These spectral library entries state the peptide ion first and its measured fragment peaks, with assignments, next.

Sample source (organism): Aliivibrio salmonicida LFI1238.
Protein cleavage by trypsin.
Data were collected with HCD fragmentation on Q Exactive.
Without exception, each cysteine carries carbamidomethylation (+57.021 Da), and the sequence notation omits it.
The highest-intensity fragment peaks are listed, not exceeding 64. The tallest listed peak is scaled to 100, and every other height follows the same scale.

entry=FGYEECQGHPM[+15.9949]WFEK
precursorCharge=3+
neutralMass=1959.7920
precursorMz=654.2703
136.076 100 "imm Y"
147.113 19 "y(1)"
159.092 6 "imm W"
167.093 4 "internal-GH-CO"
169.133 9
171.149 5
175.119 6
177.102 19 "a(2)"
193.097 22 "internal-GY-CO"
195.087 4 "internal-GH"
199.144 5
201.123 4
205.097 22 "b(2)"
221.092 10 "internal-GY"
231.097 3 "internal-EE-CO"
233.132 13
235.108 5
240.134 6
241.081 6 "internal-EE-H2O"
245.095 4 "internal-PM[+15.9949]"
258.145 13 "y(2)-H2O"
259.092 6 "internal-EE"
265.118 14 "internal-YE-CO"
276.155 10 "y(2)"
277.118 4 "internal-FE"
289.096 5 "internal-CQ"
293.113 13 "internal-YE"
348.192 4
350.134 6 "internal-GYE"
368.160 4 "b(3)"
401.113 4
423.224 12 "y(3)"
431.174 4 "internal-PM[+15.9949]W"
457.153 4
483.177 4 "internal-CQGH"
536.254 3
566.213 3
568.255 5
568.754 8
609.303 11 "y(4)"
636.288 4 "y(10)-CH4SO^2+"
668.284 5 "y(10)^2+"
687.474 5
691.801 5
713.268 4
723.798 5 "y(11)-H2O^2+"
732.804 6 "y(11)^2+"
733.306 7 "y(11)^2+ iso1"
741.263 5
765.327 5 "y(12)-CH4SO^2+"
788.320 5 "y(12)-H2O^2+"
789.391 30 "y(6)-CH4SO"
797.326 5 "y(12)^2+"
797.829 10
845.508 5
853.391 30 "y(6)"
875.370 8 "y(14)-CH4SO^2+"
907.369 6 "y(14)^2+"
933.349 4
961.346 7
983.474 8 "y(8)-CH4SO"
1047.468 7 "y(8)"
1072.501 4
1094.505 4
Estimated probability: 99%

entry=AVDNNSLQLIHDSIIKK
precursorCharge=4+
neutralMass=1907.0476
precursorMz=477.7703
136.076 16
141.102 13
143.118 100 "a(2)"
147.113 53 "y(1)"
157.133 16
169.097 19
171.113 34 "b(2)"
173.128 29
175.119 43
185.055 16
185.128 11
185.164 12
186.124 59
187.144 16
197.128 20
199.071 12
199.180 19
200.139 19
201.123 16
214.119 15
214.155 13
215.139 20
216.098 44
224.140 11
230.076 23
234.144 27
242.149 26
242.185 14
244.093 32
250.118 11
253.092 13
260.196 18
266.161 12
270.144 14
275.208 24 "y(2)"
284.172 22
285.134 20
304.161 15
327.094 12
329.182 12 "internal-SLQ"
355.234 11 "internal-LQL"
418.203 27
420.750 32 "y(7)^2+"
431.240 12
453.209 13 "internal-IHDS"
525.262 13
531.288 34
533.835 17 "y(9)^2+"
543.272 21
566.292 20
588.407 15 "y(5)"
588.857 18 "y(10)-H2O^2+"
589.352 39 "y(10)-NH3^2+"
597.862 11 "y(10)^2+"
617.340 24
644.372 26
654.906 14
688.376 24
703.434 14 "y(6)"
759.413 32
773.412 17
785.397 23
840.493 27 "y(7)"
953.575 12 "y(8)"
Estimated probability: 99%

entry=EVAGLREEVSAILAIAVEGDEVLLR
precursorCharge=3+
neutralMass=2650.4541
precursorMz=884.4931
185.129 11 "internal-AI"
185.165 11
201.087 12
201.123 35 "a(2)"
215.139 10
229.118 12 "b(2)"
243.134 32
245.129 20
258.109 11
272.124 24
288.203 23 "y(2)"
318.178 22
353.219 21
375.199 40
401.286 25 "y(3)"
403.164 9
444.251 10
488.283 32
500.356 11 "y(4)"
535.779 10 "b(10)^2+"
536.791 18
559.320 28
562.292 35 "b(11)-H2O^2+"
571.296 31 "b(11)^2+"
594.300 21
611.352 12
627.839 56 "b(12)^2+"
628.340 64 "b(12)^2+ iso1"
629.399 40 "y(5)"
633.397 28
656.408 23
660.368 38
671.350 19
684.380 48 "b(13)^2+"
689.362 22
693.367 9
719.894 29 "b(14)^2+"
734.418 22
744.428 10 "y(6)"
764.406 11
769.489 9
773.450 30
788.434 36
801.448 100 "y(7)"
865.453 18
886.534 22
930.487 64 "y(8)"
939.600 9
1029.563 68 "y(9)"
1035.513 24
1084.552 11
1100.595 72 "y(10)"
1110.607 12
1141.590 63 "b(11)"
1213.679 34 "y(11)"
1226.674 10 "a(12)"
1240.691 12
1254.672 38 "b(12)"
1259.606 9
1260.654 11
1284.709 24 "y(12)"
1296.708 18
1367.751 19 "b(13)"
1438.793 25 "b(14)"
Estimated probability: 99%

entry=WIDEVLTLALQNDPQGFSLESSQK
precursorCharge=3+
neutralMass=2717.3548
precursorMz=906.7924
187.144 14 "internal-LT-CO"
197.128 33 "internal-LT-H2O"
199.181 16
201.087 26
201.123 22 "internal-SL"
211.144 17
215.139 26 "internal-LT"
216.098 15 "internal-SQ"
219.113 11
226.082 13
226.118 42 "internal-PQ"
227.103 22
227.175 12
228.134 14
229.118 18 "internal-ID"
240.134 11
242.150 31 "internal-LQ"
243.109 11 "internal-QN"
243.134 13 "internal-LE"
244.092 12
245.077 17 "internal-DE"
255.149 17
258.145 12 "y(2)-NH3"
268.166 11 "internal-TLA-H2O"
272.175 48 "a(2)"
283.141 15 "internal-PQG"
286.176 12 "internal-TLA"
296.197 17
300.170 17 "b(2)"
310.212 16
318.177 14
340.125 14
341.110 11
344.144 31 "internal-DEV"
348.155 19
358.136 21 "internal-QND"
358.161 12 "internal-IDE"
362.204 15 "y(3)"
415.198 13 "b(3)"
449.235 43 "y(4)"
457.230 16 "internal-IDEV"
471.221 14 "internal-LQND"
542.256 13
544.239 17 "b(4)"
578.278 24 "y(5)"
604.301 29 "y(11)^2+"
643.306 16 "b(5)"
653.351 12
691.361 17 "y(6)"
756.397 14 "b(6)"
778.394 51 "y(7)"
786.392 12
787.467 25
839.434 18 "b(7)-H2O"
857.405 39
925.462 20 "y(8)"
970.510 12
982.483 65 "y(9)"
1150.551 15
1207.596 100 "y(11)"
1227.702 19
1250.708 14
1322.615 12 "y(12)"
1436.664 18 "y(13)"
Estimated probability: 99%

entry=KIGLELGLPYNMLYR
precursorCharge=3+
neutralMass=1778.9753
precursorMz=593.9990
124.039 6
129.102 28
130.086 7
136.076 26 "imm Y"
141.102 8 "b(3)-H2O^2+"
143.118 13 "internal-IG-CO"
147.113 11
155.081 7
158.092 6 "y(1)-NH3"
171.113 14 "internal-IG"
173.092 6
175.119 37 "y(1)"
183.076 7
185.165 7
197.165 9
201.123 24
214.191 5 "a(2)"
215.139 7 "internal-LE-CO"
229.118 9
233.128 65 "internal-PY-CO"
243.134 7 "internal-LE"
244.093 12
246.090 6 "internal-NM"
246.181 6
261.123 22 "internal-PY"
278.113 9 "internal-YN"
300.155 18 "internal-GLE"
321.156 12 "y(2)-NH3"
338.182 21 "y(2)"
355.069 5
359.174 7 "internal-NML"
375.166 28 "internal-PYN"
384.297 10 "a(4)"
412.291 9 "b(4)"
413.239 14 "internal-IGLE"
426.162 11
451.266 29 "y(3)"
452.275 5
470.224 10 "y(7)-NH3^2+"
470.261 16
478.736 36 "y(7)^2+"
506.207 6 "internal-PYNM"
541.334 20 "b(5)"
555.350 6
582.307 31 "y(4)"
583.346 9
598.357 5
654.418 6 "b(6)"
679.323 11 "y(5)-NH3"
683.444 12 "a(7)"
693.429 9 "b(7)-H2O"
696.349 96 "y(5)"
707.317 7
711.439 59 "b(7)"
787.383 5
796.528 18 "a(8)"
806.511 6 "b(8)-H2O"
824.523 45 "b(8)"
842.385 9 "y(6)-NH3"
859.412 67 "y(6)"
870.378 5
917.503 5
939.438 12 "y(7)-NH3"
956.465 100 "y(7)"
Estimated probability: 99%